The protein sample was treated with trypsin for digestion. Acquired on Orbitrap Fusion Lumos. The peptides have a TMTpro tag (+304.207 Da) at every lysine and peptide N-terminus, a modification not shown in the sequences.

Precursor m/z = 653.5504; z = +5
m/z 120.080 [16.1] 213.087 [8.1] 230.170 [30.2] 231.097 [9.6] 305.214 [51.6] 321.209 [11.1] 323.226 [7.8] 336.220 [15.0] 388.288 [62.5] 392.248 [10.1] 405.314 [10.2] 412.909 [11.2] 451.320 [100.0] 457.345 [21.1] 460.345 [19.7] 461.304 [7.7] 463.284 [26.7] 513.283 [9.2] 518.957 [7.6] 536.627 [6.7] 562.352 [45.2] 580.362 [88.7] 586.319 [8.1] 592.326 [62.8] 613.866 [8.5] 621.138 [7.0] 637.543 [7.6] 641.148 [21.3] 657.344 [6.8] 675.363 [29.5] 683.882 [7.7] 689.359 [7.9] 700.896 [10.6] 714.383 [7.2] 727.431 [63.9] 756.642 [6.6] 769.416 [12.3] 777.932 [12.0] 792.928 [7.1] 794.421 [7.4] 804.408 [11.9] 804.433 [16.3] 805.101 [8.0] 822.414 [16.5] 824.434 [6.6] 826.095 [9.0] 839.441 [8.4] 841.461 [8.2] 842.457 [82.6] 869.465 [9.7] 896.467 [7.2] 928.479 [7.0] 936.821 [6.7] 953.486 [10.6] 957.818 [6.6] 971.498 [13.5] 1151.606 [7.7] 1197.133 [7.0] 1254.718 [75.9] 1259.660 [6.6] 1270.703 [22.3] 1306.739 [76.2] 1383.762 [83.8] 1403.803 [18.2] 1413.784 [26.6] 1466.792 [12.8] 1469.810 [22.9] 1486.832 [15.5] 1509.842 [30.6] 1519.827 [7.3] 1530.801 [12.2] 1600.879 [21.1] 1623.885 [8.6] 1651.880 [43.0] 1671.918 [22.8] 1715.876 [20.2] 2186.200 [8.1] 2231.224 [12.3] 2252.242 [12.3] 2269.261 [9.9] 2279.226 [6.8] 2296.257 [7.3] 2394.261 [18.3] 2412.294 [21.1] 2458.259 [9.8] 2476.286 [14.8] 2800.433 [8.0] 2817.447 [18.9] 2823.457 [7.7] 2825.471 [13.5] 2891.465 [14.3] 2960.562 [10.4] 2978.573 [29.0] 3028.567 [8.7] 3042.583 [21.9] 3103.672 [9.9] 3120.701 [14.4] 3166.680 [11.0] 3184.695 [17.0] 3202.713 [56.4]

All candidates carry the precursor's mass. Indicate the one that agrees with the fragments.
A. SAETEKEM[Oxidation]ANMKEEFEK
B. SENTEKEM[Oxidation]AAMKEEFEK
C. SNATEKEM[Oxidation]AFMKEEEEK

A fits best. b and y ions matched: 12 for A, 6 for B and 5 for C.

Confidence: 95%
Also possible: SAETEKEMANM[Oxidation]KEEFEK, probability 5%
Matched peaks for the leading candidate: immonium F (120.080), whole tag (305.214), b1 (392.248), y1 (451.320), b2 (463.284), y2-H2O (562.352), y2 (580.362), b3 (592.326), b4-H2O (675.363), y6-NH3++ (700.896), y3 (727.431), a5 (794.421), b5-H2O (804.408), b5 (822.414), y4-NH3 (839.441), b6 (1254.718), b7 (1383.762), b8-CH4SO (1466.792), b8 (1530.801), b10-CH4SO (1651.880), b10 (1715.876), b12 (2279.226)